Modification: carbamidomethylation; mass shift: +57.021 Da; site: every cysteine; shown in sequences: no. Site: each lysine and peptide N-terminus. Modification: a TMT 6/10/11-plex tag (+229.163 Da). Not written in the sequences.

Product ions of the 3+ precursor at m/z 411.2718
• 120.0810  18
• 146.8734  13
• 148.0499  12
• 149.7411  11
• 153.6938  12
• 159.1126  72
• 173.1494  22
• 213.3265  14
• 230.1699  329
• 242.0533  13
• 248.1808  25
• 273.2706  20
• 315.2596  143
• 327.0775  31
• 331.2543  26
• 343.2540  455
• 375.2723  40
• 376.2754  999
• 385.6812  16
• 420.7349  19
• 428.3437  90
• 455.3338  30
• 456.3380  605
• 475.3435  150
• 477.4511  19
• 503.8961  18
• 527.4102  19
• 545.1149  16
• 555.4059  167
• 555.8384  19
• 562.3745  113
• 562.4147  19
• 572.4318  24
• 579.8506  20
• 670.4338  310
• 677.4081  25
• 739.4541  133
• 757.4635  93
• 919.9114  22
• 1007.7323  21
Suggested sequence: LIVDSVK [very strong]
Modifications: only the fixed ones
Mass error: -1.4 ppm
Bonds covered: 6 of 6
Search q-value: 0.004
Species: Homo sapiens
Residues the ladder does not order: none
Explained peaks:
• 120.0810  18 [?]
• 146.8734  13 [?]
• 148.0499  12 [?]
• 149.7411  11 [?]
• 153.6938  12 [?]
• 159.1126  72 [?]
• 173.1494  22 [?]
• 213.3265  14 [?]
• 230.1699  329 [whole tag]
• 242.0533  13 [?]
• 248.1808  25 [?]
• 273.2706  20 [?]
• 315.2596  143 [a1]
• 327.0775  31 [?]
• 331.2543  26 [?]
• 343.2540  455 [b1]
• 375.2723  40 [?]
• 376.2754  999 [y1]
• 385.6812  16 [?]
• 420.7349  19 [?]
• 428.3437  90 [a2]
• 455.3338  30 [?]
• 456.3380  605 [b2]
• 475.3435  150 [y2]
• 477.4511  19 [?]
• 503.8961  18 [?]
• 527.4102  19 [a3]
• 545.1149  16 [?]
• 555.4059  167 [b3]
• 555.8384  19 [?]
• 562.3745  113 [y3]
• 562.4147  19 [?]
• 572.4318  24 [?]
• 579.8506  20 [?]
• 670.4338  310 [b4]
• 677.4081  25 [y4]
• 739.4541  133 [b5-H2O]
• 757.4635  93 [b5]
• 919.9114  22 [?]
• 1007.7323  21 [?]

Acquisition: Organism: Homo sapiens. Experimental condition: material: lung tissue; clinical group: never-smoker lung adenocarcinoma without EGFR or ALK alteration; extract: tryptic peptides, high-pH reversed-phase fraction, global proteome; fraction: 12. The sample was digested using trypsin. Note that the data were acquired on Q Exactive with HCD fragmentation.